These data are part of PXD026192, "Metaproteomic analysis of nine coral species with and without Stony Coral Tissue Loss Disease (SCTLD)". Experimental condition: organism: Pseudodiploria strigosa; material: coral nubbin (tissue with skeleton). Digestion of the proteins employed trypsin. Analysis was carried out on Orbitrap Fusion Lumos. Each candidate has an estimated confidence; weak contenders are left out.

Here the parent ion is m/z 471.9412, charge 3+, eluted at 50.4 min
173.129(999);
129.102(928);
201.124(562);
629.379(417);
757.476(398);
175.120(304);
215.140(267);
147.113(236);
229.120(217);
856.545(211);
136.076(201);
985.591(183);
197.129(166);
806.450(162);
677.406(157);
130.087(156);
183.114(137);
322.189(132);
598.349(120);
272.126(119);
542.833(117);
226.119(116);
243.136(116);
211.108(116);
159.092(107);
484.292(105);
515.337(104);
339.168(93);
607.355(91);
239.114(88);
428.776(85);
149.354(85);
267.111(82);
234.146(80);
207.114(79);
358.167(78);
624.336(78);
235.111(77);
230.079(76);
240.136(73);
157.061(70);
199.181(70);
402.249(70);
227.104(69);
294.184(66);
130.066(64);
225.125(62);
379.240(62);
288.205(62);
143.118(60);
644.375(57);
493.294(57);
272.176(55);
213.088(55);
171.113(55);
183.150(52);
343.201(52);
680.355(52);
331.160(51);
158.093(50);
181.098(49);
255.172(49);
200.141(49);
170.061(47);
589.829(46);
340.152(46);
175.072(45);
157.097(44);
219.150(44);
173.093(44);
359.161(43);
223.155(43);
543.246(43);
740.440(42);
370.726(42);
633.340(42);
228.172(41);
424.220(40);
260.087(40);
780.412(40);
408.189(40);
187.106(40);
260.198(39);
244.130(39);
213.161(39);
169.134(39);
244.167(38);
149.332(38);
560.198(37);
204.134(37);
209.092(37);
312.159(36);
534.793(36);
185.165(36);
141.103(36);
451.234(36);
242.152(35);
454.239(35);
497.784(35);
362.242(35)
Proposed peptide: SLEVEVKNLNIR
Estimated confidence: almost certain
Close rivals: none
Monoisotopic mass: 1412.7987 Da
Precursor error: +2.1 ppm
Explained intensity: 41%
Measured neutral mass: 1412.802 Da
Order not fixed by the main ion series: S1-L2
What each peak is:
* 175.120 = y(1)
* 288.205 = y(2)
* 402.249 = y(3)
* 515.337 = y(4)
* 629.379 = y(5)
* 757.476 = y(6)
* 379.240 = y(6)²⁺
* 856.545 = y(7)
* 428.776 = y(7)²⁺
* 985.591 = y(8)
* 493.294 = y(8)²⁺
* 542.833 = y(9)²⁺
* 607.355 = y(10)²⁺
* 201.124 = b(2)
* 158.093 = y(1)-NH3
* 740.440 = y(6)-NH3
* 370.726 = y(6)-NH3²⁺
* 484.292 = y(8)-H2O²⁺
* 598.349 = y(10)-H2O²⁺
* 183.114 = b(2)-H2O
* 312.159 = b(3)-H2O
* 497.784 = b(9)-H2O²⁺
* 173.129 = a(2)
* 340.152 = int EVE-H2O
* 358.167 = int EVE